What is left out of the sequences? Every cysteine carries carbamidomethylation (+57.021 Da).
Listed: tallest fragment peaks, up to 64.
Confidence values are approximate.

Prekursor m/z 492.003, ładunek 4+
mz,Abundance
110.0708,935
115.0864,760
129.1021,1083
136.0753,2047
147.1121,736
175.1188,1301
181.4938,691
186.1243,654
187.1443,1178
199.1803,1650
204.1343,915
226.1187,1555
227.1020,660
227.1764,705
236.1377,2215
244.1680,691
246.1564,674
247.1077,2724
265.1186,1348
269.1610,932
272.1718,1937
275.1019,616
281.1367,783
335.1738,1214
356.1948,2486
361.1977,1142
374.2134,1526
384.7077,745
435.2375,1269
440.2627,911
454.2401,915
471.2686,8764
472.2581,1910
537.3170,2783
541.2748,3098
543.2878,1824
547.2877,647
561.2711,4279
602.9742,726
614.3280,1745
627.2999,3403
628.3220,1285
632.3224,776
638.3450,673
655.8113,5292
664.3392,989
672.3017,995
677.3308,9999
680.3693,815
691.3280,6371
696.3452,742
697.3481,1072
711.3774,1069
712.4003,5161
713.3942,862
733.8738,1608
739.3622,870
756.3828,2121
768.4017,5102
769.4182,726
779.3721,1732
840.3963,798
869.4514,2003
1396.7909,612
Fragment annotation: y1 +R = 175.1188 | y2 +A = 246.1564 | y3 +Q = 374.2134 | y4 +P = 471.2686 | y4++ = 236.1377 | y7 +GAL = 712.4003 | y17+++ = 602.9742 | b8 = 869.4514 | b8++ = 435.2375 | b10++ +PD = 541.2748 | b12++ +GD = 627.2999 | b13++ +G = 655.8113 | b14++ +A = 691.3280 | y4-NH3 = 454.2401 | b11-NH3++ = 561.2711 | b15-NH3++ = 739.3622 | int. PQ = 226.1187
Top hit: ASTAERPRPDGDGALPQAR
Probability correct: 0.99
Also possible: -
Modified residues: none
Molecular formula: C80H133N29O29
Cleavages seen: 10 of 18
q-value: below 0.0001
Protein: Uncharacterized protein (TGME49_257430, A0A125YXV7)
Protein's organism: Toxoplasma gondii
Order not fixed by the main ion series: A1-S2, T3-R8, P9-D10, G11-D12

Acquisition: Taxonomy: Toxoplasma gondii ME49. Sample conditions: strain: ME49; extract: in-gel tryptic digest. Protein digestion was performed with trypsin. What were the spectra measured on? Orbitrap Eclipse.